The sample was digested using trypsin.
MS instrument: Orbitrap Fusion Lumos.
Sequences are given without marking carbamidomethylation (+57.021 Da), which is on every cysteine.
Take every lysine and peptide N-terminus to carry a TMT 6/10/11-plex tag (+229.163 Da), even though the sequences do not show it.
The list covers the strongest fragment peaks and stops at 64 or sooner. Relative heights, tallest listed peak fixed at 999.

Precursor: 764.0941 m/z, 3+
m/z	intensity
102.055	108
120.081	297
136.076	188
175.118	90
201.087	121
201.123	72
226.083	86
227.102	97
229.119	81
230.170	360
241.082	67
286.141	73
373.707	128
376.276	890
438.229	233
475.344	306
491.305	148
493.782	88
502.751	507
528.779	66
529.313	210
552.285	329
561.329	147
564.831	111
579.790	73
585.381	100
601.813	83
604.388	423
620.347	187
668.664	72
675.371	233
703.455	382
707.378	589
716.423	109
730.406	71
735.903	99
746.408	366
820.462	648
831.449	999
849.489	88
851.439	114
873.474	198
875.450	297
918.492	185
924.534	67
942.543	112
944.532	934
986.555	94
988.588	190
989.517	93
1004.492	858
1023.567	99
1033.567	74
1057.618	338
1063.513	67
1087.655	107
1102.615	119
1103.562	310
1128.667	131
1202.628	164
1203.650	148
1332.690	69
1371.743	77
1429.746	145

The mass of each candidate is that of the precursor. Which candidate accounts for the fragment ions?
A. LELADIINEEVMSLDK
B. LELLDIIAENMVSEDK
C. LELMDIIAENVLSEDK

Option C: LELMDIIAENVLSEDK. Matched b and y ion counts: 4 for A, 5 for B and 12 for C.

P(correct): 99%
Annotated peaks: 102.055 [Imm-E], 230.170 [whole tag], 376.276 [y1], 491.305 [y2], 585.381 [b3], 620.347 [y3], 707.378 [y4], 716.423 [b4], 820.462 [y5], 831.449 [b5], 944.532 [b6], 1033.567 [y7], 1057.618 [b7], 1371.743 [b10]
Apparently also in the isolation window: MSINAEEVVVGDLVEVK, 3+, precursor 763.76. Ions: 475.344 [y2], 561.329 [b3], 604.388 [y3], 675.371 [b4], 703.455 [y4], 746.408 [b5], 875.450 [b6], 988.588 [y7], 1004.492 [b7], 1087.655 [y8], 1103.562 [b8], 1202.628 [b9]